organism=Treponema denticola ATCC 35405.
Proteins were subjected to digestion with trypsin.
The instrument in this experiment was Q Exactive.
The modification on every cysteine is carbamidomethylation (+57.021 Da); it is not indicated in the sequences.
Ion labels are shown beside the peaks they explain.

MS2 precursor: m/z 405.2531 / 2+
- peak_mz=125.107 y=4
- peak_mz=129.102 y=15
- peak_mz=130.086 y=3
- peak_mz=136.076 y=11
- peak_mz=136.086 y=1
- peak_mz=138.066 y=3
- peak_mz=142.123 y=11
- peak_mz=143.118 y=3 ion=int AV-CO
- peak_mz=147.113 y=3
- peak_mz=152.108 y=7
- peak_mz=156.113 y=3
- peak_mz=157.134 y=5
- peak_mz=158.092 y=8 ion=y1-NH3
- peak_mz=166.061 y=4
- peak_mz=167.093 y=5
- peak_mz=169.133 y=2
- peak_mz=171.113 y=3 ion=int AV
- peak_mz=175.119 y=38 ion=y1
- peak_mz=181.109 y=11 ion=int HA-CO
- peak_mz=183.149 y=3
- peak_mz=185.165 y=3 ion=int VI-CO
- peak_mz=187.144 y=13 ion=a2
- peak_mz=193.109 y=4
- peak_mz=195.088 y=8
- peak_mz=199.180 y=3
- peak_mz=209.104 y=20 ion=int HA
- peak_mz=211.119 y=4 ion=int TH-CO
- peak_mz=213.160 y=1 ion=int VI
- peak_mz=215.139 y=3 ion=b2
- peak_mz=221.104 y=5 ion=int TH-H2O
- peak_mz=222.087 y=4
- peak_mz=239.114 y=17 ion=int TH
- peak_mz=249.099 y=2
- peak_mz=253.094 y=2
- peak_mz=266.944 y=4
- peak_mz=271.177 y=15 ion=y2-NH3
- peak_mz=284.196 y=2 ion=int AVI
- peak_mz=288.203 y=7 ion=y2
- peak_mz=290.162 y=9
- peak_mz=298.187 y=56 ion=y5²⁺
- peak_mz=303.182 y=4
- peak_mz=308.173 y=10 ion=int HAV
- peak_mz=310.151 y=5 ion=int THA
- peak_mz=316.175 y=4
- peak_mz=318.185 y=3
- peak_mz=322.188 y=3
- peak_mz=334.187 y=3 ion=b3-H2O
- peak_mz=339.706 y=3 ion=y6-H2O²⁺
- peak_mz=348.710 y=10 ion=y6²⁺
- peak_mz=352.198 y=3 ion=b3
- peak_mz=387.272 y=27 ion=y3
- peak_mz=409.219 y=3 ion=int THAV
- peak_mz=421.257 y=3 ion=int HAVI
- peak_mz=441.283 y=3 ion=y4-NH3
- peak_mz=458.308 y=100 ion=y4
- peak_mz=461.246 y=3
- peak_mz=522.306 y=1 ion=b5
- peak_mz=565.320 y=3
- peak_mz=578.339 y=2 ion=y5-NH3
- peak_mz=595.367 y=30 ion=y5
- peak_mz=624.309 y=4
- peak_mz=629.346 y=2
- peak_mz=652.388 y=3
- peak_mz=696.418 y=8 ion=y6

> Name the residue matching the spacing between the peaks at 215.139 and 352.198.
A gap of 137.059 fits histidine (H), residue mass 137.059.

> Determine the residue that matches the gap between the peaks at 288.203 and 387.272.
Delta = 99.069; match: valine (V) (residue mass 99.068).

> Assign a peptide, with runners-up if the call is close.
LTHAVIR
Confidence: 0.99